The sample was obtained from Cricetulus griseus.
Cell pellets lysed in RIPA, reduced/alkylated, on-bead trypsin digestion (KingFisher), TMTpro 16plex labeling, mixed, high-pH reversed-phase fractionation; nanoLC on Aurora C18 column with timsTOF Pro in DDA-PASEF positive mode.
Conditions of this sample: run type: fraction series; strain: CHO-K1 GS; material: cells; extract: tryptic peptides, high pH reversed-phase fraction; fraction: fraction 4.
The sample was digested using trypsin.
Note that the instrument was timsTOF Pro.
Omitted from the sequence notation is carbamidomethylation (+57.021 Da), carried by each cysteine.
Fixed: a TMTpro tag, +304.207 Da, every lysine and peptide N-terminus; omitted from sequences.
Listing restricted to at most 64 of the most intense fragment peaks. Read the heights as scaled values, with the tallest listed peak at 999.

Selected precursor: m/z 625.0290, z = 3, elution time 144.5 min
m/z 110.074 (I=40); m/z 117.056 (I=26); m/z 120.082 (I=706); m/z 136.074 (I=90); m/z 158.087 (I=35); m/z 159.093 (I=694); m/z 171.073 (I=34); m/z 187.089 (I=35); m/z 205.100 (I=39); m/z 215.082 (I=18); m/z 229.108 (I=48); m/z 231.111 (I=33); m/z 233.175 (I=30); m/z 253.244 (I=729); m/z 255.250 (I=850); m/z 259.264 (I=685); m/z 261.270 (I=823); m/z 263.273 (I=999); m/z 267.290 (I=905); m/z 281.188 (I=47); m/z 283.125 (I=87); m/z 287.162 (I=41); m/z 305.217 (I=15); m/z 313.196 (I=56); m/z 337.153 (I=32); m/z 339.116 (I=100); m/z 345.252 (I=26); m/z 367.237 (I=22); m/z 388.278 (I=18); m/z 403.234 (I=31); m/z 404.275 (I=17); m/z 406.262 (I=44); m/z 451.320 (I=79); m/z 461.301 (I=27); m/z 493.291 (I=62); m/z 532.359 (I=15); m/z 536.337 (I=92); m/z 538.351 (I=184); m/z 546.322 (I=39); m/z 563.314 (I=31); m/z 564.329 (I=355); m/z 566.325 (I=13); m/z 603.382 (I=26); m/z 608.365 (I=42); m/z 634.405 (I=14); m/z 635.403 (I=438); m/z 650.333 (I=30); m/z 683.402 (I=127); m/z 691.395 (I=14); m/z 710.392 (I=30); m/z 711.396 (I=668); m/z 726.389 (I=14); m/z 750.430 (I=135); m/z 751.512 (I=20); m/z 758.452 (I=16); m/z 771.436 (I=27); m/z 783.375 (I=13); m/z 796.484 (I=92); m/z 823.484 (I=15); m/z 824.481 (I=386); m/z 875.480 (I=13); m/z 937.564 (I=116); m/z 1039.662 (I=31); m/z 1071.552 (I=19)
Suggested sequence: TSAFLLWDPSK
ID confidence: very strong
Molecular formula: C76[13C]14H139N15[15N]4O23 | Precursor error: +0.5 ppm | Share of listed intensity explained: 40% | Bond coverage: 10 of 10 | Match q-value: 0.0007 | Protein: Flavin reductase (NADPH) (Blvrb, A0A9J7JXS9) | Species: Cricetulus griseus | Cleavage: one end was not made by the enzyme
Annotation:
m/z 110.074 (I=40) "?"; m/z 117.056 (I=26) "?"; m/z 120.082 (I=706) "F immonium"; m/z 136.074 (I=90) "?"; m/z 158.087 (I=35) "?"; m/z 159.093 (I=694) "W immonium"; m/z 171.073 (I=34) "?"; m/z 187.089 (I=35) "?"; m/z 205.100 (I=39) "?"; m/z 215.082 (I=18) "?"; m/z 229.108 (I=48) "?"; m/z 231.111 (I=33) "?"; m/z 233.175 (I=30) "?"; m/z 253.244 (I=729) "?"; m/z 255.250 (I=850) "?"; m/z 259.264 (I=685) "?"; m/z 261.270 (I=823) "?"; m/z 263.273 (I=999) "?"; m/z 267.290 (I=905) "?"; m/z 281.188 (I=47) "?"; m/z 283.125 (I=87) "?"; m/z 287.162 (I=41) "?"; m/z 305.217 (I=15) "?"; m/z 313.196 (I=56) "?"; m/z 337.153 (I=32) "?"; m/z 339.116 (I=100) "?"; m/z 345.252 (I=26) "?"; m/z 367.237 (I=22) "?"; m/z 388.278 (I=18) "?"; m/z 403.234 (I=31) "?"; m/z 404.275 (I=17) "?"; m/z 406.262 (I=44) "b1"; m/z 451.320 (I=79) "y1"; m/z 461.301 (I=27) "?"; m/z 493.291 (I=62) "b2"; m/z 532.359 (I=15) "?"; m/z 536.337 (I=92) "a3"; m/z 538.351 (I=184) "y2"; m/z 546.322 (I=39) "b3-H2O"; m/z 563.314 (I=31) "?"; m/z 564.329 (I=355) "b3"; m/z 566.325 (I=13) "?"; m/z 603.382 (I=26) "?"; m/z 608.365 (I=42) "?"; m/z 634.405 (I=14) "?"; m/z 635.403 (I=438) "y3"; m/z 650.333 (I=30) "?"; m/z 683.402 (I=127) "a4"; m/z 691.395 (I=14) "?"; m/z 710.392 (I=30) "?"; m/z 711.396 (I=668) "b4"; m/z 726.389 (I=14) "?"; m/z 750.430 (I=135) "y4"; m/z 751.512 (I=20) "?"; m/z 758.452 (I=16) "?"; m/z 771.436 (I=27) "?"; m/z 783.375 (I=13) "?"; m/z 796.484 (I=92) "a5"; m/z 823.484 (I=15) "?"; m/z 824.481 (I=386) "b5"; m/z 875.480 (I=13) "?"; m/z 937.564 (I=116) "b6"; m/z 1039.662 (I=31) "?"; m/z 1071.552 (I=19) "?"